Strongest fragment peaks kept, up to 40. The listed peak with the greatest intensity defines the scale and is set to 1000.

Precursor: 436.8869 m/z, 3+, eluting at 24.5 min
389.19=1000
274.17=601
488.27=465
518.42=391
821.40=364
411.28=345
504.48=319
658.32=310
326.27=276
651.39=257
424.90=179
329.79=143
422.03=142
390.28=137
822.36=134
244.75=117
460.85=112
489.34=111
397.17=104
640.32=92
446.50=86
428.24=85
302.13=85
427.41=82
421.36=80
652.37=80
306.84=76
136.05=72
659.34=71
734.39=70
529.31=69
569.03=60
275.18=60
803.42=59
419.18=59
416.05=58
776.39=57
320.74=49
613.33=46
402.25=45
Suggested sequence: [+57.0215]-DEKVEYVDVR
Assignment confidence: likely, 80%
Next best: D[+57.0215]EKVEYVDVR - unlikely, 5%
What each peak is (best match): y2 = 274.17, y3 = 389.19, y4 = 488.27, y4^2+ = 244.75, y5 = 651.39, y5^2+ = 326.27, y8^2+ = 504.48, y9^2+ = 569.03, b2 = 302.13, b4 = 529.31, b5 = 658.32, b5^2+ = 329.79, b6 = 821.40, b6^2+ = 411.28, b7^2+ = 460.85, b8^2+ = 518.42, b5-18 = 640.32, b5-18^2+ = 320.74, b6-18 = 803.42, immonium Y = 136.05, y3 isotope = 390.28, y4 isotope = 489.34, y5 isotope = 652.37, b5 isotope = 659.34, b6 isotope = 822.36

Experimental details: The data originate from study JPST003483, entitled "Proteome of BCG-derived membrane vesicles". The sample was prepared from Mycobacterium tuberculosis variant bovis BCG. The proteomes of membrane vesicles (extracellular vesicles) from Mycobacterium bovis BCG were compared between two culture conditions: static culture in Sauton's medium, used for vaccine production, and planktonic culture in Mueller-Hinton II broth. Two samples came from each condition. Sample conditions: strain: BCG; material: membrane vesicles; extract: SDS-PAGE in-gel tryptic digest. Protease for the digest: trypsin. Data were collected on LTQ Orbitrap Velos Pro. MS2 resolution: low (0.5 m/z tolerance).